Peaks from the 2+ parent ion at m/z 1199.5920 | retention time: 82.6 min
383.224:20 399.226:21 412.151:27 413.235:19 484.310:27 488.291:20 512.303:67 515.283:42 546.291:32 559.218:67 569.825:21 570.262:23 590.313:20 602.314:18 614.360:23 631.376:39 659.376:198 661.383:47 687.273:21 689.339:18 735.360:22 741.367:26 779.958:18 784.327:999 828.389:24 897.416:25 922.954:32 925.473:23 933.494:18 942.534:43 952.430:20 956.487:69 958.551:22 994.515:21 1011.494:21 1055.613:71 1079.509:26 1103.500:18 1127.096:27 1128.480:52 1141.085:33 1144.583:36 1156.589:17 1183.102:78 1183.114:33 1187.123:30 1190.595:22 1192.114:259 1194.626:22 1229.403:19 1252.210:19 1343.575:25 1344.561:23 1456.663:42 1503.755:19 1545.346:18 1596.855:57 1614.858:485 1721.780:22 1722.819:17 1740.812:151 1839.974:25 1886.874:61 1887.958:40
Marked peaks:
784.327 → y8
1614.858 → b16
659.376 → b6
1055.613 → b10
559.218 → y5
512.303 → b5
1886.874 → y19
1596.855 → b16-H2O
1128.480 → y11
942.534 → b9
1456.663 → y15
412.151 → y4
484.310 → a5
897.416 → y9
1839.974 → b19
1343.575 → y14
1721.780 → y18-H2O
1190.595 → parent-H2O^2
399.226 → b4
687.273 → y7
First choice: VLDALFPSVLGGTC(cam)AIPGAFGC(triox)GK (confidence 0.35)

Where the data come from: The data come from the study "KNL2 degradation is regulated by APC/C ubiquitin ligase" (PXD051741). Organism: Arabidopsis thaliana. Sample details: extract: IgG bead affinity purification, in-gel tryptic digest. Proteolysis was carried out with trypsin. Spectra were acquired on maXis.